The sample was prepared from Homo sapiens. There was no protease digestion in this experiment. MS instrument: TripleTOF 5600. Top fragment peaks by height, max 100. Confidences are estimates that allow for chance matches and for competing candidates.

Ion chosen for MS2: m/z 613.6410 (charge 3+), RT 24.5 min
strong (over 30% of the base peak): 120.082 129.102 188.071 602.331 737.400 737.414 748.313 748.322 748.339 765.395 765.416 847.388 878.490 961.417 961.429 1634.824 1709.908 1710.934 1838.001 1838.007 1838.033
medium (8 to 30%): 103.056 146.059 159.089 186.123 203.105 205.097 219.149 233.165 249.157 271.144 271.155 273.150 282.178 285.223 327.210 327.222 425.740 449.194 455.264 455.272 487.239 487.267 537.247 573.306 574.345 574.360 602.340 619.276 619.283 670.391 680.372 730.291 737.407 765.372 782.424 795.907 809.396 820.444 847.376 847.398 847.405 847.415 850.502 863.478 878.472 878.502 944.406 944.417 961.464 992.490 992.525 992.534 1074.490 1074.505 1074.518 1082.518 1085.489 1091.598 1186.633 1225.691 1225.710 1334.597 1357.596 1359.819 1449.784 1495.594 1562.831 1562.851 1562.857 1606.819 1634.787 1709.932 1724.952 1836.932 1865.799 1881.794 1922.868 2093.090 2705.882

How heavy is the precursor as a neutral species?
From (m/z − 1.00728) × 3 we get 1837.901 Da.

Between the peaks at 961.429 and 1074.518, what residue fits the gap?
Subtraction gives 113.089, which matches the residue mass of leucine or isoleucine (L/I) (113.084).

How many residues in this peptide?
14 residues in total.

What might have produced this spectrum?
GIRQFYINVEREEW (very likely, 90%)

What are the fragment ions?
120.082: immonium F, 159.089: immonium W, 205.097: y1, 327.210: b3, 455.272: b4, 574.345: a5, 602.340: b5, 619.283: y4, 680.372: b11-NH3²⁺, 737.407: a6, 748.322: y5, 748.339: y11-NH3²⁺, 765.395: b6, 809.396: b13-NH3²⁺, 847.398: y6, 878.490: b7, 944.406: y7-NH3, 961.429: y7, 992.534: b8, 1074.518: y8, 1091.598: b9, 1634.824: b13